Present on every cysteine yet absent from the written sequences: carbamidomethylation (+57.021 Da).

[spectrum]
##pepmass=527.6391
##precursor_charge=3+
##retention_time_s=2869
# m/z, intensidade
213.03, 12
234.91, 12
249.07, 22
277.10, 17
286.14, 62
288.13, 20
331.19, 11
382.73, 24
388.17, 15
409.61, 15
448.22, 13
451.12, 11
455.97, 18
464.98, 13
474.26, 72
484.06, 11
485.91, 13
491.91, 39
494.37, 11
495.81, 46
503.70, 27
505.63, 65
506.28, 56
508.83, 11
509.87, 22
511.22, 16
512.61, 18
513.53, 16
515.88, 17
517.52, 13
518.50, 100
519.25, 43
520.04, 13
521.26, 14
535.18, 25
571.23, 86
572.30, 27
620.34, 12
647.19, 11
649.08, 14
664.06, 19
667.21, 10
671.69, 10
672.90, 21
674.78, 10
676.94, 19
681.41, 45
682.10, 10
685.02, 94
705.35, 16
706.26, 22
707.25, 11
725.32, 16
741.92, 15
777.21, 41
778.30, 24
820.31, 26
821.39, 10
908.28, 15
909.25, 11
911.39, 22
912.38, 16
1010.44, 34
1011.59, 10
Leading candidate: IVEVAVGDKVPADIR - 0.50; alternatively IVEVAVGDKVPADLR - 0.50
Measured neutral mass: 1579.895 Da
Fragment assignments, taking the likeliest candidate:
685.02 y13²⁺
571.23 y5
474.26 y4
505.63 b10²⁺
286.14 y5²⁺
1010.44 b10
572.30 y5 isotope
535.18 y10²⁺
911.39 b9
288.13 y2
912.38 b9 isotope
485.91 y9²⁺
213.03 b2
620.34 y12²⁺
647.19 b13²⁺
1011.59 b10 isotope

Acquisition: Digested with trypsin. Fragmentation: CID. Low-resolution MS/MS; allow 0.5 m/z on fragment masses.